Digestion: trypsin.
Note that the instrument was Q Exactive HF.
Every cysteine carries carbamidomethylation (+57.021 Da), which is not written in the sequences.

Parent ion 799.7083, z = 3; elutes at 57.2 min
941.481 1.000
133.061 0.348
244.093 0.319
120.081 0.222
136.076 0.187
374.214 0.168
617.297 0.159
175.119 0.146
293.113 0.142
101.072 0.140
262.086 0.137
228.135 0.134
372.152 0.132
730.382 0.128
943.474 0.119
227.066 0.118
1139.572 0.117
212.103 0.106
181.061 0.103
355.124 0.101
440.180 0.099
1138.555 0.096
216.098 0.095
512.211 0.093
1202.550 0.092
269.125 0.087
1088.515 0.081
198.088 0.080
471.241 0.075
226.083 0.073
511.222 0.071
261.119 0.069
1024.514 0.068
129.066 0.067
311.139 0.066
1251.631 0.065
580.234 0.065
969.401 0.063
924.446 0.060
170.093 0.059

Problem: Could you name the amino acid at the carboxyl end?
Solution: R, that is, arginine.

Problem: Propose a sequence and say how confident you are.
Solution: DQQSAFYEILNM[Oxidation]PNLNEAQR (confident, 99%)

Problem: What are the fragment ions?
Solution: 941.481 (y8) | 244.093 (b2) | 120.081 (imm. F) | 136.076 (imm. Y) | 374.214 (y3) | 617.297 (y5) | 175.119 (y1) | 293.113 (int(YE)) | 101.072 (imm. Q) | 262.086 (int(NM[Oxidation])) | 228.135 (int(LN)) | 372.152 (b3) | 730.382 (y6) | 227.066 (b2-NH3) | 212.103 (int(PN)) | 355.124 (b3-NH3) | 440.180 (int(FYE)) | 1138.555 (y10-CH4SO) | 216.098 (a2) | 512.211 (b5-H2O) | 1202.550 (y10) | 1088.515 (y9) | 471.241 (y8^2) | 226.083 (b2-H2O) | 511.222 (int(AFYE)) | 1024.514 (y9-CH4SO) | 311.139 (int(FY)) | 969.401 (b8) | 924.446 (y8-NH3)

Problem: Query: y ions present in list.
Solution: y1, y3, y5, y6, y8, y9 and y10.

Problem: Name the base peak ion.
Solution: mz=941.481; ion=y8; description=the last 8 residues (PNLNEAQR), charge 1+

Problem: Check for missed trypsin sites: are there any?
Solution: It has none.